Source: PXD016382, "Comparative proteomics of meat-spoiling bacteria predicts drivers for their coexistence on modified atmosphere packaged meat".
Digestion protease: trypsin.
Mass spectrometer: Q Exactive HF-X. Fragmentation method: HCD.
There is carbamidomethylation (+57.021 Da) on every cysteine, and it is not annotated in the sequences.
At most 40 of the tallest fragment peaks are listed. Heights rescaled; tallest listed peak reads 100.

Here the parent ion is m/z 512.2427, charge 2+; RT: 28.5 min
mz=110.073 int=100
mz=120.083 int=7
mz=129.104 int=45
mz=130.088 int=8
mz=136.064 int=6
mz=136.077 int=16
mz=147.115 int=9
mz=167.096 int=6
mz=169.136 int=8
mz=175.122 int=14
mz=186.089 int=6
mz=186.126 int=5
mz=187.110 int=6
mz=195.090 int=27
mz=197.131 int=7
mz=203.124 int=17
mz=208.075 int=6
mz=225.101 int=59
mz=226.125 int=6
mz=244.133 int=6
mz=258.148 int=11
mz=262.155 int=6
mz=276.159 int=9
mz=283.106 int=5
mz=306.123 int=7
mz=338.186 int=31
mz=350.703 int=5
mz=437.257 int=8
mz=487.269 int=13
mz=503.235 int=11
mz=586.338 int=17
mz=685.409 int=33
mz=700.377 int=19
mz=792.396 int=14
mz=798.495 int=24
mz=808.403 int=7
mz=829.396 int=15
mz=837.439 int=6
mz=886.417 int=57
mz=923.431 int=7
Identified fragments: y1 (175.122) | y6 (829.396) | y7 (886.417) | b2 (195.090) | b3-H2O (306.123) | a2 (167.096) | p-H2O++ (503.235) | imm H (110.073) | imm F (120.083) | imm Y (136.077)
Proposed peptide: HGETYFNR
Confidence: fairly high
Intensity explained: 39% | Bonds covered: 3 of 7 | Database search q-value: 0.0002 | From protein: Histidine phosphatase family protein (RAK27_00685, A0AAW9JUK8) | Location: 12-19 | Order taken from the database: E3-N7